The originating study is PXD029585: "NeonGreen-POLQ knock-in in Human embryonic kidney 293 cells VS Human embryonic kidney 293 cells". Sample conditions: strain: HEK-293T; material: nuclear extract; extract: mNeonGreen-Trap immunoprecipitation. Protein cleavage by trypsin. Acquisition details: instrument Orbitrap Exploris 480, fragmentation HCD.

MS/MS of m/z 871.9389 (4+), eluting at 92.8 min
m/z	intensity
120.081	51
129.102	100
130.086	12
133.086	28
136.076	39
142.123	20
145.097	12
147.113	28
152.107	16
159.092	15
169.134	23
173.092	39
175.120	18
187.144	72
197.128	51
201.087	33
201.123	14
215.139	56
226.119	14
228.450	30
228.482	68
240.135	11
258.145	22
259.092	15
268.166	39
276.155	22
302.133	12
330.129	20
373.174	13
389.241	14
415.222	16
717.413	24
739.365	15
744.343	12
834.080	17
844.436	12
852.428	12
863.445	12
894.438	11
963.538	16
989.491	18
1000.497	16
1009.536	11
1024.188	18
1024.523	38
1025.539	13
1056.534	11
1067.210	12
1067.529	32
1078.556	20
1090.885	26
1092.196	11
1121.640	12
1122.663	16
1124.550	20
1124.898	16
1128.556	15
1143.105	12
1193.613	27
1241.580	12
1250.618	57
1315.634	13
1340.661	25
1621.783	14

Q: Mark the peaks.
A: 147.113: y1, 276.155: y2, 389.241: y3, 717.413: y6, 963.538: y8, 1193.613: y10, 1340.661: y11, 739.365: y12^2+, 1621.783: y14, 989.491: y17^2+, 1128.556: y19^2+, 1250.618: y21^2+, 834.080: y21^3+, 1000.497: y25^3+, 1024.188: y26^3+, 1067.210: y27^3+, 1090.885: y28^3+, 1124.550: y29^3+, 215.139: b2, 415.222: b4, 744.343: b7, 129.102: y1-H2O, 130.086: y1-NH3, 258.145: y2-H2O, 852.428: y15-NH3^2+, 197.128: b2-H2O, 268.166: b3-H2O, 187.144: a2, 145.097: TA-CO internal, 173.092: TA internal, 201.087: AE internal, 201.123: VT internal, 259.092: EE internal, 302.133: TAE internal, 330.129: EAE internal, 373.174: TAEA internal, 120.081: immonium F, 1024.523: y26^3+ isotope

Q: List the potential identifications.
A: {"LTAEAEELKPFFMKEVGSHFDDFVTNLIEK": "99%"}

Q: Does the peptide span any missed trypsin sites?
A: Total missed: 1 (after K14).

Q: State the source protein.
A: Sterol O-acyltransferase 1 (SOAT1, P35610), residues 54 to 83.

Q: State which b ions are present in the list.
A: b2, b4 and b7.